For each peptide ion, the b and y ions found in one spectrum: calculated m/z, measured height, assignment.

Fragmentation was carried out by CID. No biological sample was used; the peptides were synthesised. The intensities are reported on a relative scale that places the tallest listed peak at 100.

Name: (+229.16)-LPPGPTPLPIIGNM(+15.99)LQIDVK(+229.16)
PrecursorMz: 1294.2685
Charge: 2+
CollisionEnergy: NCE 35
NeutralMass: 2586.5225
msms:
  376.276: 1  # y1
  475.344: 8  # y2
  590.371: 3  # y3
  703.455: 1  # y4
  792.482: 1  # b6
  831.514: 1  # y5
  944.598: 2  # y6
  1002.619: 3  # b8
  1026.092: 4  # y17²⁺
  1091.633: 100  # y7
  1123.145: 82  # y19²⁺
  1212.755: 2  # b10
  1262.698: 82  # y9
  1325.839: 2  # b11
  1375.782: 1  # y10
  1585.918: 4  # y12
  1796.055: 1  # y14

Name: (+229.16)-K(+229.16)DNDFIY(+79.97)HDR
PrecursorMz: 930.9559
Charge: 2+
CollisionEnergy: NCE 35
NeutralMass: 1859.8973
msms:
  290.146: 2  # y2
  427.205: 6  # y3
  539.800: 1  # b5²⁺
  587.428: 19  # b1
  596.342: 3  # b6²⁺
  670.234: 15  # y4
  702.455: 100  # b2
  717.857: 2  # b7²⁺
  783.319: 7  # y5
  786.387: 6  # b8²⁺
  816.498: 20  # b3
  843.900: 23  # b9²⁺
  931.525: 12  # b4
  1045.414: 7  # y7
  1078.593: 7  # b5
  1159.457: 55  # y8
  1191.677: 18  # b6
  1274.484: 11  # y9
  1434.707: 5  # b7
  1571.766: 4  # b8
  1686.793: 26  # b9

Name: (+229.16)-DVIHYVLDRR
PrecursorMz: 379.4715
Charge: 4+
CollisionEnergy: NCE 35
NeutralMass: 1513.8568
msms:
  166.114: 47  # y2²⁺
  175.119: 10  # y1
  280.169: 2  # y4²⁺
  320.179: 85  # y7³⁺
  329.703: 15  # y5²⁺
  331.220: 14  # y2
  345.197: 24  # b1
  347.708: 30  # b4²⁺
  357.873: 5  # y8³⁺
  390.896: 22  # y9³⁺
  411.235: 84  # y6²⁺
  429.240: 12  # b5²⁺
  444.266: 44  # b2
  446.247: 1  # y3
  447.589: 7  # b9³⁺
  478.774: 9  # b6²⁺
  479.764: 100  # y7²⁺
  535.316: 2  # b7²⁺
  536.307: 5  # y8²⁺
  557.350: 47  # b3
  559.331: 3  # y4
  585.841: 1  # y9²⁺
  592.829: 23  # b8²⁺
  694.409: 3  # b4

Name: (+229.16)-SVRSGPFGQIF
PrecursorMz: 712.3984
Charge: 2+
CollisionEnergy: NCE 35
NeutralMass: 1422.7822
msms:
  279.170: 2  # y2
  317.202: 2  # b1
  416.271: 2  # b2
  480.777: 5  # b7²⁺
  509.288: 6  # b8²⁺
  573.317: 100  # b9²⁺
  629.859: 70  # b10²⁺
  659.404: 2  # b4
  765.393: 2  # y7
  852.425: 1  # y8
  960.546: 4  # b7
  1008.526: 3  # y9
  1017.568: 6  # b8
  1107.595: 3  # y10
  1145.626: 15  # b9
  1258.711: 1  # b10

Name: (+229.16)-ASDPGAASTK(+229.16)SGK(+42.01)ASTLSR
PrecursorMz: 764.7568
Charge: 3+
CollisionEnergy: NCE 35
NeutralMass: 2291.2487
msms:
  301.207: 3  # b1
  388.239: 3  # b2
  431.243: 3  # y8²⁺
  503.266: 59  # b3
  563.315: 2  # y5
  634.352: 2  # y6
  653.388: 2  # y10²⁺
  657.341: 2  # b5
  672.880: 3  # b10²⁺
  703.912: 3  # y11²⁺
  716.396: 2  # b11²⁺
  728.378: 4  # b6
  744.907: 3  # b12²⁺
  747.428: 5  # y12²⁺
  782.946: 3  # y13²⁺
  799.415: 2  # b7
  818.465: 3  # y14²⁺
  829.959: 4  # b13²⁺
  846.976: 1  # y15²⁺
  861.479: 3  # y8
  865.478: 5  # b14²⁺
  886.447: 14  # b8
  895.502: 100  # y16²⁺
  908.994: 2  # b15²⁺
  948.511: 4  # y9
  959.518: 3  # b16²⁺
  987.494: 1  # b9
  996.532: 4  # y18²⁺
  1016.060: 1  # b17²⁺
  1059.576: 5  # b18²⁺
  1635.923: 1  # y14

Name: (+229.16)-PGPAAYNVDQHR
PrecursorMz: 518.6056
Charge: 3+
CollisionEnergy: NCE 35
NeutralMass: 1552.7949
msms:
  175.119: 11  # y1
  220.622: 4  # y3²⁺
  278.135: 16  # y4²⁺
  312.178: 14  # y2
  327.223: 7  # b1
  384.244: 24  # b2
  440.236: 22  # y3
  466.223: 25  # y7²⁺
  481.297: 7  # b3
  501.741: 19  # y8²⁺
  537.260: 4  # y9²⁺
  552.334: 38  # b4
  555.263: 67  # y4
  585.786: 4  # y10²⁺
  614.297: 2  # y11²⁺
  623.371: 100  # b5
  654.332: 37  # y5
  690.349: 13  # b11²⁺
  768.375: 35  # y6
  786.435: 22  # b6
  900.478: 19  # b7
  931.438: 5  # y7
  999.546: 2  # b8
  1114.573: 3  # b9
  1242.632: 1  # b10

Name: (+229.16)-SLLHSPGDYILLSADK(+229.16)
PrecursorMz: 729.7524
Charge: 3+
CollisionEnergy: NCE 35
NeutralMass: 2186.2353
msms:
  340.718: 1  # b4²⁺
  376.276: 25  # y1
  384.234: 2  # b5²⁺
  430.286: 5  # b2
  432.761: 1  # b6²⁺
  491.303: 30  # y2
  494.816: 1  # y7²⁺
  518.785: 9  # b8²⁺
  543.370: 2  # b3
  562.340: 27  # y3
  576.347: 11  # y8²⁺
  600.317: 28  # b9²⁺
  633.861: 3  # y9²⁺
  649.372: 53  # y4
  656.859: 60  # b10²⁺
  662.372: 1  # y10²⁺
  680.429: 6  # b4
  710.898: 11  # y11²⁺
  713.401: 100  # b11²⁺
  754.414: 6  # y12²⁺
  762.456: 25  # y5
  767.461: 9  # b5
  769.943: 43  # b12²⁺
  813.459: 24  # b13²⁺
  822.943: 2  # y13²⁺
  848.977: 3  # b14²⁺
  875.540: 20  # y6
  906.491: 18  # b15²⁺
  921.536: 1  # b7
  988.624: 4  # y7
  1036.562: 2  # b8
  1151.687: 3  # y8
  1199.626: 1  # b9
  1312.710: 1  # b10

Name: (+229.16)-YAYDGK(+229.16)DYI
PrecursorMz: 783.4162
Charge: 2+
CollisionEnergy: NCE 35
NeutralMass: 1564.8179
msms:
  393.234: 7  # b1
  464.271: 6  # b2
  578.824: 5  # b6²⁺
  587.303: 3  # y8²⁺
  627.334: 5  # b3
  636.337: 100  # b7²⁺
  717.869: 11  # b8²⁺
  742.361: 43  # b4
  824.472: 37  # y5
  939.498: 5  # y6
  1102.562: 6  # y7
  1173.599: 8  # y8

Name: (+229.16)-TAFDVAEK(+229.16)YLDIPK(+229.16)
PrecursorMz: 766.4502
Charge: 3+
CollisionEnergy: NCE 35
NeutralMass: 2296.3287
msms:
  331.218: 2  # b1
  376.276: 15  # y1
  402.255: 1  # b2
  473.328: 26  # y2
  489.297: 1  # y6²⁺
  549.323: 2  # b3
  586.413: 26  # y3
  660.882: 7  # b8²⁺
  664.350: 18  # b4
  667.926: 16  # y7²⁺
  701.440: 7  # y4
  732.447: 4  # y8²⁺
  742.414: 12  # b9²⁺
  798.956: 12  # b10²⁺
  814.524: 5  # y5
  817.500: 19  # y10²⁺
  834.456: 5  # b6
  856.469: 100  # b11²⁺
  875.014: 4  # y11²⁺
  913.011: 23  # b12²⁺
  948.548: 4  # y12²⁺
  961.537: 3  # b13²⁺
  963.498: 7  # b7
  977.587: 4  # y6
  984.066: 2  # y13²⁺

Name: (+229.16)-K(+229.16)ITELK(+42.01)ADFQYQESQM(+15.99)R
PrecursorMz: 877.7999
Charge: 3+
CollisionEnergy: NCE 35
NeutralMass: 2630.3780
msms:
  322.154: 2  # y2
  350.760: 2  # b2²⁺
  401.284: 1  # b3²⁺
  450.213: 2  # y3
  465.805: 12  # b4²⁺
  522.347: 12  # b5²⁺
  537.245: 13  # y4
  587.428: 2  # b1
  607.400: 37  # b6²⁺
  616.772: 2  # y9²⁺
  642.918: 41  # b7²⁺
  666.288: 14  # y5
  700.512: 100  # b2
  773.966: 31  # b9²⁺
  794.346: 16  # y6
  801.560: 2  # b3
  837.995: 66  # b10²⁺
  851.399: 57  # y13²⁺
  919.527: 22  # b11²⁺
  930.602: 4  # b4
  957.409: 22  # y7
  983.556: 22  # b12²⁺
  1043.687: 7  # b5
  1048.077: 26  # b13²⁺
  1085.468: 10  # y8
  1091.593: 7  # b14²⁺
  1155.623: 3  # b15²⁺
  1213.792: 5  # b6
  1229.140: 6  # b16²⁺
  1232.536: 12  # y9
  1284.829: 7  # b7
  1347.563: 11  # y10
  1399.856: 5  # b8
  1418.600: 10  # y11
  1546.925: 3  # b9

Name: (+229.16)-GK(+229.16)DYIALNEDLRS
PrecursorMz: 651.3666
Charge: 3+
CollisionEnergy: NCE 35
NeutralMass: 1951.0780
msms:
  375.235: 27  # y3
  380.242: 19  # b3²⁺
  461.774: 5  # b4²⁺
  490.262: 1  # y4
  518.316: 7  # b5²⁺
  553.834: 9  # b6²⁺
  610.376: 4  # b7²⁺
  667.398: 5  # b8²⁺
  731.919: 6  # b9²⁺
  733.348: 2  # y6
  759.477: 2  # b3
  789.432: 100  # b10²⁺
  845.974: 1  # b11²⁺
  846.432: 3  # y7
  917.469: 3  # y8
  1193.616: 5  # y10

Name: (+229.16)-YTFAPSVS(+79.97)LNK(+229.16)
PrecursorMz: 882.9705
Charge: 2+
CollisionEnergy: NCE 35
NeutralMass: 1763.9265
msms:
  376.276: 70  # y1
  393.234: 7  # b1
  490.319: 14  # y2
  494.281: 17  # b2
  527.281: 3  # y7²⁺
  562.799: 2  # y8²⁺
  603.403: 25  # y3
  636.334: 5  # y9²⁺
  641.350: 23  # b3
  712.387: 100  # b4
  770.401: 21  # y4
  809.440: 10  # b5
  869.469: 2  # y5
  896.472: 5  # b6
  956.502: 27  # y6
  995.540: 12  # b7
  1053.554: 40  # y7
  1124.591: 9  # y8
  1162.538: 2  # b8
  1271.660: 5  # y9
  1275.622: 7  # b9
  1372.708: 7  # y10
  1389.665: 19  # b10